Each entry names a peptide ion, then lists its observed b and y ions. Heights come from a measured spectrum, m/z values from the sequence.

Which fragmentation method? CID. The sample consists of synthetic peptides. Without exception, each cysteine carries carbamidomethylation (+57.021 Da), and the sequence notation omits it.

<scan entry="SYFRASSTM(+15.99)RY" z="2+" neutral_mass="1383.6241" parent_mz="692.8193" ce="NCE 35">
<mass_to_charge>251.103 313.158 337.152 338.182 398.171 400.190 416.187 485.218 494.237 524.232 554.272 567.772 586.265 602.282 625.309 649.303 673.297 712.341 760.329 799.373 831.367 900.421 987.468 1047.456 1134.536 1203.557</mass_to_charge>
<relInt>8 1 4 8 7 1 4 6 11 2 29 8 11 100 14 9 8 14 17 12 34 18 1 10 1 1</relInt>
<ann>"b(2)+" "b(5)++" "y(5)++" "y(2)+" "b(3)+" "b(7)++" "y(7)++" "y(3)+" "y(8)++" "b(9)++" "b(4)+" "y(9)++" "y(4)+" "b(10)++" "b(5)+" "y(10)++" "y(5)+" "b(6)+" "y(6)+" "b(7)+" "y(7)+" "b(8)+" "y(8)+" "b(9)+" "y(9)+" "b(10)+"</ann>
</scan>

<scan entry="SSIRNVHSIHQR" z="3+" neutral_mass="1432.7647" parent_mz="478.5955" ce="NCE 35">
<mass_to_charge>152.092 175.071 175.119 220.622 222.632 277.164 288.155 303.178 320.680 329.188 389.209 397.717 438.744 440.236 441.233 444.257 495.765 497.775 553.320 558.299 573.816 630.334 630.358 640.353 657.368 777.411 794.427 881.459 994.543</mass_to_charge>
<relInt>3 11 11 8 1 5 1 10 21 4 25 41 1 62 41 7 8 5 30 9 10 30 30 100 31 7 16 3 2</relInt>
<ann>"y(2)++" "b(2)+" "y(1)+" "y(3)++" "b(4)++" "y(4)++" "b(3)+" "y(2)+" "y(5)++" "b(6)++" "y(6)++" "b(7)++" "y(7)++" "y(3)+" "b(8)++" "b(4)+" "y(8)++" "b(9)++" "y(4)+" "b(5)+" "y(9)++" "b(11)++" "y(10)++" "y(5)+" "b(6)+" "y(6)+" "b(7)+" "b(8)+" "b(9)+"</ann>
</scan>

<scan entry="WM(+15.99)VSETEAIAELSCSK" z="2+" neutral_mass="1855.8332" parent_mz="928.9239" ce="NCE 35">
<mass_to_charge>334.122 394.175 433.190 454.231 481.208 489.750 520.222 554.271 594.292 649.265 669.316 723.334 750.313 762.367 794.371 835.884 879.355 907.455 950.392 978.492 1063.476 1107.535 1134.514 1208.583 1263.556 1337.625 1376.640 1424.657 1463.672 1523.726 1623.703 1670.761 1710.735</mass_to_charge>
<relInt>17 12 13 1 33 1 3 1 30 6 2 37 5 2 100 3 12 30 10 33 25 23 10 39 14 16 15 46 4 48 2 1 2</relInt>
<ann>"b(2)+" "y(3)+" "b(3)+" "y(8)++" "y(4)+" "y(9)++" "b(4)+" "y(10)++" "y(5)+" "b(5)+" "y(12)++" "y(6)+" "b(6)+" "y(14)++" "y(7)+" "y(15)++" "b(7)+" "y(8)+" "b(8)+" "y(9)+" "b(9)+" "y(10)+" "b(10)+" "y(11)+" "b(11)+" "y(12)+" "b(12)+" "y(13)+" "b(13)+" "y(14)+" "b(14)+" "y(15)+" "b(15)+"</ann>
</scan>

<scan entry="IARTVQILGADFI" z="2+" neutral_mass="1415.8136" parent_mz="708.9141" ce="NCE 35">
<mass_to_charge>279.170 335.206 341.230 394.197 442.277 448.290 465.234 476.801 512.319 522.256 541.346 569.833 616.854 635.340 643.367 652.372 669.404 748.424 782.488 876.483 895.572 952.594 975.551 1023.631 1076.599 1138.658 1232.700 1285.726 1303.737</mass_to_charge>
<relInt>14 1 4 7 3 9 5 5 12 26 15 77 1 50 95 6 22 14 62 11 100 16 1 44 2 46 1 3 1</relInt>
<ann>"y(2)+" "b(6)++" "b(3)+" "y(3)+" "b(4)+" "b(8)++" "y(4)+" "b(9)++" "b(10)++" "y(5)+" "b(5)+" "b(11)++" "y(11)++" "y(6)+" "b(12)++" "y(12)++" "b(6)+" "y(7)+" "b(7)+" "y(8)+" "b(8)+" "b(9)+" "y(9)+" "b(10)+" "y(10)+" "b(11)+" "y(11)+" "b(12)+" "y(12)+"</ann>
</scan>

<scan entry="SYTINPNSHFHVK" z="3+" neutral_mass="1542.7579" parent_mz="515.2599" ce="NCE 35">
<mass_to_charge>147.113 192.124 246.181 251.103 334.187 352.150 377.703 383.240 434.725 465.234 483.251 507.736 530.309 540.273 579.277 581.270 596.815 647.339 667.367 676.330 699.333 728.870 754.399 790.373 868.442 877.405 965.495 1014.464 1079.538 1192.622 1293.670 1298.591</mass_to_charge>
<relInt>1 1 1 10 1 2 1 1 1 1 5 1 1 11 1 1 15 100 1 1 2 1 1 1 1 1 1 1 1 1 1 1</relInt>
<ann>"y(1)+" "y(3)++" "y(2)+" "b(2)+" "y(5)++" "b(3)+" "y(6)++" "y(3)+" "y(7)++" "b(4)+" "y(8)++" "b(9)++" "y(4)+" "y(9)++" "b(5)+" "b(10)++" "y(10)++" "y(11)++" "y(5)+" "b(6)+" "b(12)++" "y(12)++" "y(6)+" "b(7)+" "y(7)+" "b(8)+" "y(8)+" "b(9)+" "y(9)+" "y(10)+" "y(11)+" "b(11)+"</ann>
</scan>

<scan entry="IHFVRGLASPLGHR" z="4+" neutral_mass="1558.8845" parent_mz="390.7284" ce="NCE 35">
<mass_to_charge>156.593 161.433 175.119 185.103 193.784 218.468 241.645 246.473 249.147 251.150 275.169 284.168 290.172 298.848 312.178 327.198 333.688 355.209 355.708 360.210 369.199 369.206 398.219 412.250 416.912 425.748 437.254 447.769 454.259 462.598 482.283 491.285 497.287 532.310 539.811 579.336 581.844 596.353 624.864 653.388 655.378 666.368 693.394 710.410 737.405 823.494 850.489 894.531 981.563</mass_to_charge>
<relInt>2 1 4 4 1 1 1 1 1 20 1 1 18 1 5 2 2 2 2 2 74 74 2 1 1 2 60 7 1 2 60 100 1 1 6 6 1 2 2 1 1 1 1 1 1 1 1 1 1</relInt>
<ann>"y(2)++" "y(4)+++" "y(1)+" "y(3)++" "y(5)+++" "b(5)+++" "y(4)++" "y(7)+++" "b(4)++" "b(2)+" "b(7)+++" "y(8)+++" "y(5)++" "b(8)+++" "y(2)+" "b(5)++" "y(6)++" "y(10)+++" "b(6)++" "b(10)+++" "y(3)+" "y(7)++" "b(3)+" "b(7)++" "b(12)+++" "y(8)++" "y(12)+++" "b(8)++" "y(9)++" "b(13)+++" "y(4)+" "b(9)++" "b(4)+" "y(10)++" "b(10)++" "y(5)+" "y(11)++" "b(11)++" "b(12)++" "b(5)+" "y(12)++" "y(6)+" "b(13)++" "b(6)+" "y(7)+" "b(7)+" "y(8)+" "b(8)+" "b(9)+"</ann>
</scan>

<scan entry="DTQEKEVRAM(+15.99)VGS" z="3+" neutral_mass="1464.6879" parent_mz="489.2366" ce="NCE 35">
<mass_to_charge>163.071 217.082 262.140 301.643 345.140 366.164 368.195 409.175 474.183 480.212 493.749 496.763 529.267 561.285 602.785 625.314 636.313 652.319 680.830 731.321 735.382 830.389 864.424 986.490 1057.527 1121.562 1204.563</mass_to_charge>
<relInt>3 6 2 1 2 1 2 1 24 11 5 1 4 4 46 9 2 100 73 39 1 3 1 1 1 1 1</relInt>
<ann>"y(2)+" "b(2)+" "y(3)+" "b(5)++" "b(3)+" "b(6)++" "y(7)++" "y(4)+" "b(4)+" "y(5)+" "b(8)++" "y(9)++" "b(9)++" "y(10)++" "b(10)++" "y(11)++" "y(6)+" "b(11)++" "b(12)++" "b(6)+" "y(7)+" "b(7)+" "y(8)+" "b(8)+" "b(9)+" "y(10)+" "b(10)+"</ann>
</scan>

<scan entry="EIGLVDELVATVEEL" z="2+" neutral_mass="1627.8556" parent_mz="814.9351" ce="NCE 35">
<mass_to_charge>243.134 261.145 300.155 390.187 413.239 489.255 512.308 590.303 627.335 661.340 756.377 760.409 869.461 873.493 968.530 1002.535 1039.567 1117.562 1140.615 1216.631 1239.683 1329.715 1368.726 1386.736 1497.768</mass_to_charge>
<relInt>49 7 19 15 34 36 26 28 100 82 18 64 16 12 87 8 48 15 47 67 24 8 17 19 14</relInt>
<ann>"b(2)+" "y(2)+" "b(3)+" "y(3)+" "b(4)+" "y(4)+" "b(5)+" "y(5)+" "b(6)+" "y(6)+" "b(7)+" "y(7)+" "b(8)+" "y(8)+" "b(9)+" "y(9)+" "b(10)+" "y(10)+" "b(11)+" "y(11)+" "b(12)+" "y(12)+" "b(13)+" "y(13)+" "b(14)+"</ann>
</scan>

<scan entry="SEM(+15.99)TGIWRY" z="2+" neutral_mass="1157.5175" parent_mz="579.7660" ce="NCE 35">
<mass_to_charge>182.081 217.082 319.176 338.182 364.117 398.211 465.165 471.729 489.229 522.186 524.262 536.250 635.271 637.346 694.367 795.415 821.350 942.450 977.451</mass_to_charge>
<relInt>6 11 1 37 9 2 12 50 58 9 100 3 27 22 44 46 11 30 15</relInt>
<ann>"y(1)+" "b(2)+" "y(4)++" "y(2)+" "b(3)+" "y(6)++" "b(4)+" "y(7)++" "b(8)++" "b(5)+" "y(3)+" "y(8)++" "b(6)+" "y(4)+" "y(5)+" "y(6)+" "b(7)+" "y(7)+" "b(8)+"</ann>
</scan>

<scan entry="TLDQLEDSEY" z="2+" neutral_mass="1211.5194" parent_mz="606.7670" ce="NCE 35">
<mass_to_charge>182.081 215.139 311.124 330.166 398.156 458.225 513.183 571.309 642.225 700.351 755.309 815.378 883.368 902.410 998.395 1031.453</mass_to_charge>
<relInt>51 13 25 8 28 32 72 62 55 98 23 25 5 78 10 100</relInt>
<ann>"y(1)+" "b(2)+" "y(2)+" "b(3)+" "y(3)+" "b(4)+" "y(4)+" "b(5)+" "y(5)+" "b(6)+" "y(6)+" "b(7)+" "y(7)+" "b(8)+" "y(8)+" "b(9)+"</ann>
</scan>